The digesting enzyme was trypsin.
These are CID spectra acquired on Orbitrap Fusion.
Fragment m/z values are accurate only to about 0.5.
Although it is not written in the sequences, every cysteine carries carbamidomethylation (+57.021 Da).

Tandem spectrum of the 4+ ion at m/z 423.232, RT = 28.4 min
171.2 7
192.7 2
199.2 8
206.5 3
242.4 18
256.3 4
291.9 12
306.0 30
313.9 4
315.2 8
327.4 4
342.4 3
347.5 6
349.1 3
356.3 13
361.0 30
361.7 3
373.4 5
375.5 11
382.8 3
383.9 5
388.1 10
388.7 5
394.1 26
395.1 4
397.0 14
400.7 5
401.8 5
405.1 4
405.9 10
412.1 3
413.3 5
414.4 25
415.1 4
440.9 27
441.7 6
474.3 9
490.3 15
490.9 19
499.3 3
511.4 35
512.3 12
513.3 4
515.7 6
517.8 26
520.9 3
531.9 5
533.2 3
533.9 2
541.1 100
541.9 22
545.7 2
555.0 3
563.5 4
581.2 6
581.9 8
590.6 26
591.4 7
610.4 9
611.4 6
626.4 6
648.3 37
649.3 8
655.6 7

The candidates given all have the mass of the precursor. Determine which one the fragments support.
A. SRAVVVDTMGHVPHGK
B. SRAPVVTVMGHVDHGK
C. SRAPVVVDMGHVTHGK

Result: B, SRAPVVTVMGHVDHGK.

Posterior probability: 99%
Fragment ions:
375.5,y7²⁺
440.9,y8²⁺
490.3,y9²⁺
541.1,y10²⁺
361.0,y10³⁺
590.6,y11²⁺
315.2,b3
511.4,b5
610.4,b6
306.0,b6²⁺
356.3,b7²⁺
405.9,b8²⁺
397.0,b8-H2O²⁺
394.1,y11³⁺ or b4-H2O
512.3,b5 isotope